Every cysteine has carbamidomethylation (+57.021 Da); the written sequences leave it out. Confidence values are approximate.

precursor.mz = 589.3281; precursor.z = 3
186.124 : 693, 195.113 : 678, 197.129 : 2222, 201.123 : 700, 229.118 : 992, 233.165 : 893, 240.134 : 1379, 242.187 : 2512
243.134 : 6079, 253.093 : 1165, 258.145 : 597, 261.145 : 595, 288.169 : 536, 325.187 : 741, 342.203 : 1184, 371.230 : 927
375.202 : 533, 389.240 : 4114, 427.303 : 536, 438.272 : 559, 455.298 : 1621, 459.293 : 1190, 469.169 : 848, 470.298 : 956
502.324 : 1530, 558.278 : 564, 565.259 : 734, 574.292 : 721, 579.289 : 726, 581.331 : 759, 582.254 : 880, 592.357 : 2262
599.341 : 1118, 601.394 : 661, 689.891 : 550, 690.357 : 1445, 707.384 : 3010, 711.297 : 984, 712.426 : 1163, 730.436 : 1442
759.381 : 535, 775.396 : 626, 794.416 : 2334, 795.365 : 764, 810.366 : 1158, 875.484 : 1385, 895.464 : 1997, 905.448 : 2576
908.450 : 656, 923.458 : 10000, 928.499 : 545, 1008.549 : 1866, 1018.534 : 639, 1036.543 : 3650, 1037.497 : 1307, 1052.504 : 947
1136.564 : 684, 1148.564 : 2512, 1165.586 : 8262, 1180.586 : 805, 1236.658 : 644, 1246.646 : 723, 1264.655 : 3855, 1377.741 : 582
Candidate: KNVIHDSEIEVIKEL - 0.99
Modified residues: none
Molecular formula: C78H132N20O26
Precursor error: +0.2 ppm
Intensity explained: 78%
Backbone bonds with an ion: 10 of 14
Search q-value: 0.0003
Organism: Caenorhabditis elegans
Neutral mass: 1764.962 Da
Ions assigned:
m/z 261.145: y2
m/z 389.240: y3
m/z 502.324: y4
m/z 601.394: y5
m/z 730.436: y6
m/z 455.298: b4
m/z 592.357: b5
m/z 707.384: b6
m/z 794.416: b7
m/z 923.458: b8
m/z 1036.543: b9
m/z 1165.586: b10
m/z 1264.655: b11
m/z 1377.741: b12
m/z 243.134: y2-H2O
m/z 371.230: y3-H2O
m/z 712.426: y6-H2O
m/z 325.187: b3-NH3
m/z 438.272: b4-NH3
m/z 288.169: b5-NH3++
m/z 690.357: b6-NH3
m/z 905.448: b8-H2O
m/z 1018.534: b9-H2O
m/z 1148.564: b10-NH3
m/z 574.292: b10-H2O++
m/z 1246.646: b11-H2O
m/z 427.303: a4
m/z 895.464: a8
m/z 1008.549: a9
m/z 1236.658: a11
m/z 201.123: internal EV-CO
m/z 229.118: internal EV
m/z 240.134: internal KE-H2O
m/z 242.187: internal IK
m/z 253.093: internal HD
m/z 258.145: internal KE
m/z 342.203: internal IEV
m/z 469.169: internal HDSE
m/z 470.298: internal EVIK

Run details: In terms of species, the sample is from Caenorhabditis elegans. Sample conditions: strain: syp-4::ha(ie29); gfp::cosa-1(meIs8); genotype: HA-tagged SYP-4, GFP-tagged COSA-1; material: meiotic nuclei from germline; time: young adult (48 hours after L1); medium: peptone-enriched nematode growth medium with E. coli OP50; treatment: bait: anti-HA antibody (SYP-4::HA); extract: anti-HA immunoprecipitation, in-gel digestion. The digestion used chymotrypsin.